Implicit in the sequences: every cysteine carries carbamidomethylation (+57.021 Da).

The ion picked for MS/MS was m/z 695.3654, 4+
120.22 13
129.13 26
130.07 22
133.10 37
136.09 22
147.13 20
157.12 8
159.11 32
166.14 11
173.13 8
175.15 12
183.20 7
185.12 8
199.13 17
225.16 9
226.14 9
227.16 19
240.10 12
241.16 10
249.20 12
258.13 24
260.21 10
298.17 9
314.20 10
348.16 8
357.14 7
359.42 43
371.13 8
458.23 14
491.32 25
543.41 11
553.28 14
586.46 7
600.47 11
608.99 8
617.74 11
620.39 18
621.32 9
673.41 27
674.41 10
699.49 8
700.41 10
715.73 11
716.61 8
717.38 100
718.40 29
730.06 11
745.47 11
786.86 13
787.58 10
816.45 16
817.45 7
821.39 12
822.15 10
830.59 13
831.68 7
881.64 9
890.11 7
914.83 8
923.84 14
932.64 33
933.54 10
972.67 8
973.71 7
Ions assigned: y1 = 147.13, y2 = 260.21, y5 = 491.32, y6 = 620.39, y7 = 717.38, y7++ = 359.42, y8 = 816.45, y9++ = 458.23, y10 = 972.67, b2 = 175.15, b13++ = 673.41, b14++ = 730.06, b16++ = 830.59, b18++ = 932.64, y1-H2O = 129.13, y7-H2O = 699.49, y7-NH3 = 700.41, b2-H2O = 157.12, b3-H2O = 258.13, b4-H2O = 357.14, b16-H2O++ = 821.39, immonium F = 120.22, y6 isotope = 621.32, y7 isotope = 718.40, y8 isotope = 817.45
Candidates, best first:
#1 SSTVGPTHLLSHQINSFGVVPESGSLK, 0.99
Mods: none; Monoisotopic mass: 2777.4348 Da; Matched intensity: 52%; Bonds covered: 12 of 26; Order not shown by the fragments: T3-Q13, N15-S16, S23-S25

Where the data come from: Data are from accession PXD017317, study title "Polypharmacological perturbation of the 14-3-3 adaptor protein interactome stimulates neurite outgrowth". Source organism: Rattus norvegicus. Conditions of this sample: material: cortical neuron lysate; time: 7 days in vitro; extract: GST-14-3-3 epsilon pull-down. Proteins were proteolysed with trypsin. Acquired on Orbitrap Fusion. Fragment tolerance: 0.5 m/z.